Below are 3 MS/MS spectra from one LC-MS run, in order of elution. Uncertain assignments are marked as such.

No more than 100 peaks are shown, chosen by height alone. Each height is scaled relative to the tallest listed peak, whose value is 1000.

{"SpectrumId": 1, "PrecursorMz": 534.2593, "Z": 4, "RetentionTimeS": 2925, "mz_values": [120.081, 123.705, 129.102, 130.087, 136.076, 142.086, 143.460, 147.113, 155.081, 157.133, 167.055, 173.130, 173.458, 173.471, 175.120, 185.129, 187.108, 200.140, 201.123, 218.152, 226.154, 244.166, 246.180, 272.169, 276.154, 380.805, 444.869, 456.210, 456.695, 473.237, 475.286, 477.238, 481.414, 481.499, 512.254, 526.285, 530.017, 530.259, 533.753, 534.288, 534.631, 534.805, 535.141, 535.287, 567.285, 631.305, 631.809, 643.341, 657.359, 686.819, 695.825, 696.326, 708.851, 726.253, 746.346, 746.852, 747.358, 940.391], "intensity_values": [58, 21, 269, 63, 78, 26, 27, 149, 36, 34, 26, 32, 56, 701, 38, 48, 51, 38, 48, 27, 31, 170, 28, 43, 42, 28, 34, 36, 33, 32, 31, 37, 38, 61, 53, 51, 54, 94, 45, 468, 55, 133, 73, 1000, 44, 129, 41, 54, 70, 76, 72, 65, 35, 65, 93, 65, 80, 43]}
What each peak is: 147.113 (y1 +K); 218.152 (y2 +A); 631.305 (y12^2); 695.825 (y13^2 +E); 746.346 (y14^2 +T); 530.259 (b6); 643.341 (b7 +L); 129.102 (y1-H2O); 130.087 (y1-NH3); 200.140 (y2-H2O); 201.123 (y2-NH3); 686.819 (y13-H2O^2); 512.254 (b6-H2O); 631.809 (y12^2 M+1); 696.326 (y13^2 M+1); 746.852 (y14^2 M+1); 747.358 (y14^2 M+2)
Best match: GKEGSALTEGAK[Carboxymethyl]EEGGEEVAK
Assignment confidence: long shot, 35%

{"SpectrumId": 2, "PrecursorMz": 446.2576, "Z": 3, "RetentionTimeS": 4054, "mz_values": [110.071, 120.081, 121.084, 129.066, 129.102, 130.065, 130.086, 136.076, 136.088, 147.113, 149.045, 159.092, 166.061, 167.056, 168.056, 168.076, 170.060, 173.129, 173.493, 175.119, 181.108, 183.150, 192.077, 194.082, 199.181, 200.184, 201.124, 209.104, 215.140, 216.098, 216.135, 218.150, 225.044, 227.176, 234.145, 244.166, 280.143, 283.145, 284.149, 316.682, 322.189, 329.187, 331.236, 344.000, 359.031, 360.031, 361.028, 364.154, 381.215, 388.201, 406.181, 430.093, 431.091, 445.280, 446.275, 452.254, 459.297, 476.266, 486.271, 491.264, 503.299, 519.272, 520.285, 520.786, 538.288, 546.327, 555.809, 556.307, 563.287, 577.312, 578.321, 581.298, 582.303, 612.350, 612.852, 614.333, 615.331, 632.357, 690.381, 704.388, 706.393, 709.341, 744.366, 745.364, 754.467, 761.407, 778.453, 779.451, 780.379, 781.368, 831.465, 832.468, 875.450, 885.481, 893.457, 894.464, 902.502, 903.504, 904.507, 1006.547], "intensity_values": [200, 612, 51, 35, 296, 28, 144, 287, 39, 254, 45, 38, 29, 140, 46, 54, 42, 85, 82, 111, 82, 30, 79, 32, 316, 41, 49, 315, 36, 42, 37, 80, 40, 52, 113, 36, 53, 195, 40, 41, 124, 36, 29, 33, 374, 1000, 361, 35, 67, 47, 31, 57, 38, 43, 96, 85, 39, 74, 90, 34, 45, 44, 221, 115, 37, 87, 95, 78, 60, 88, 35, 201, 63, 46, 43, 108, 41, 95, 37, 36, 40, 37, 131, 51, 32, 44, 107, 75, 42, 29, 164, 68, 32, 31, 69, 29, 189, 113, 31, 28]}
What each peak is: 147.113 (y1 +K); 218.150 (y2 +A); 331.236 (y3 +L); 546.327 (y5 +TN); 831.465 (y8 +GS[Formyl]L); 902.502 (y9 +A); 520.285 (y10^2 +H); 555.809 (y11^2 +A); 612.350 (y12^2 +I); 227.176 (b2 +LI); 1006.547 (b10); 129.102 (y1-H2O); 130.086 (y1-NH3); 201.124 (y2-NH3); 885.481 (y9-NH3); 199.181 (a2); 280.143 (int(AHA)); 322.189 (int(IAH)); 110.071 (imm H); 200.184 (a2 M+1); 520.786 (y10^2 M+1); 556.307 (y11^2 M+1); 612.852 (y12^2 M+1); 832.468 (y8 M+1); 903.504 (y9 M+1); 904.507 (y9 M+2)
Best match: LIAHAGS[Formyl]LTNLAK
Assignment confidence: likely, 65%
Not ruled out: LIAHAGSLT[Formyl]NLAK (long shot, 10%)
Same sequence; the site is what is uncertain.

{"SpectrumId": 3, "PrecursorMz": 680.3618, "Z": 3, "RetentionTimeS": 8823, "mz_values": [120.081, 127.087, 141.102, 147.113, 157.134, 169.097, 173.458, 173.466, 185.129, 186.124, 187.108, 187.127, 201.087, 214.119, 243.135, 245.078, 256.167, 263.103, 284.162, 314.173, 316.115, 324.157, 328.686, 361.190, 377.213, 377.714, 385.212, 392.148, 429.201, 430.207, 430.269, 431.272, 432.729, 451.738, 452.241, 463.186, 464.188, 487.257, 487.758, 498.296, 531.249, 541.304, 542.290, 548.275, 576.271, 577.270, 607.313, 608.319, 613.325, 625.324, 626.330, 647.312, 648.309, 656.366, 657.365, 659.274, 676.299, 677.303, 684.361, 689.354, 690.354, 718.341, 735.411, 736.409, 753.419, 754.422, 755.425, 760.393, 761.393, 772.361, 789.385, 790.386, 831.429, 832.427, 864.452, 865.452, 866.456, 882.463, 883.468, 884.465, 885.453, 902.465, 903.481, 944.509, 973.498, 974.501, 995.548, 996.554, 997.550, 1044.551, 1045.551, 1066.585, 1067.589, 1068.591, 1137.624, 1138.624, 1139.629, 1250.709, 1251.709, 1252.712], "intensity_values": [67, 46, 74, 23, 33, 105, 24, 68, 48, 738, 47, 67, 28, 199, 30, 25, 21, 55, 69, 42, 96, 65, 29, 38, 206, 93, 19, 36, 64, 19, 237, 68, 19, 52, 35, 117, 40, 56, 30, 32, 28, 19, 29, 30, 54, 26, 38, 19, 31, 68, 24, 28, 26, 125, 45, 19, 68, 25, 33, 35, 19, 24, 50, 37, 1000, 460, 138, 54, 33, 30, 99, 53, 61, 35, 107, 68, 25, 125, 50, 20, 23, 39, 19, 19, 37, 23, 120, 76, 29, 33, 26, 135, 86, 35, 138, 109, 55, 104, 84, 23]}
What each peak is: 147.113 (y1 +K); 430.269 (y3 +PK[Carboxymethyl]); 656.366 (y5 +PE); 328.686 (y5^2); 753.419 (y6 +P); 377.213 (y6^2); 882.463 (y7 +E); 995.548 (y8 +L); 1066.585 (y9 +A); 1137.624 (y10 +A); 1250.709 (y11 +L); 214.119 (b2 +NV); 361.190 (b3 +F); 676.299 (b6 +DEA); 789.385 (b7 +I); 902.465 (b8 +L); 973.498 (b9 +A); 1044.551 (b10 +A); 541.304 (y4-H2O); 542.290 (y4-NH3); 735.411 (y6-H2O); 864.452 (y7-H2O); 432.729 (y7-H2O^2); 659.274 (b6-NH3); 772.361 (b7-NH3); 186.124 (a2); 157.134 (int(AI-CO)); 185.129 (int(AI)); 201.087 (int(EA)); 243.135 (int(LE)); 245.078 (int(DE)); 256.167 (int(LAA)); 263.103 (int(FD)); 284.162 (int(PK[Carboxymethyl])); 314.173 (int(EAI)); 316.115 (int(DEA)); 324.157 (int(EPP)); 385.212 (int(AALE)); 392.148 (int(FDE)); 429.201 (int(DEAI)); 463.186 (int(FDEA)); 607.313 (int(PPEPK[Carboxymethyl])); 120.081 (imm F); 187.127 (a2 M+1); 377.714 (y6^2 M+1); 430.207 (int(DEAI) M+1); 431.272 (y3 M+1); 464.188 (int(FDEA) M+1); 608.319 (int(PPEPK[Carboxymethyl]) M+1); 657.365 (y5 M+1); 677.303 (b6 M+1); 736.409 (y6-H2O M+1); 754.422 (y6 M+1); 755.425 (y6 M+2); 790.386 (b7 M+1); 865.452 (y7-H2O M+1); 866.456 (y7-H2O M+2); 883.468 (y7 M+1); 884.465 (y7 M+2); 974.501 (b9 M+1); 996.554 (y8 M+1); 997.550 (y8 M+2); 1045.551 (b10 M+1); 1067.589 (y9 M+1); 1068.591 (y9 M+2); 1138.624 (y10 M+1); 1139.629 (y10 M+2); 1251.709 (y11 M+1); 1252.712 (y11 M+2)
Best match: NVFDEAILAALEPPEPK[Carboxymethyl]K
Assignment confidence: likely, 70%

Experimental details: The sample was sourced from Homo sapiens. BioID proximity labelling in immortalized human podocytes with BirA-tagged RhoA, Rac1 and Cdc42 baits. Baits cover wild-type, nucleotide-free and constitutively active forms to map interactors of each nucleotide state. Conditions of this sample: material: immortalized podocytes, streptavidin pulldown; treatment: BioID bait Cdc42; genotype: wild type. Protease for the digest: trypsin. The mass spectrometer used for acquisition was Orbitrap Fusion.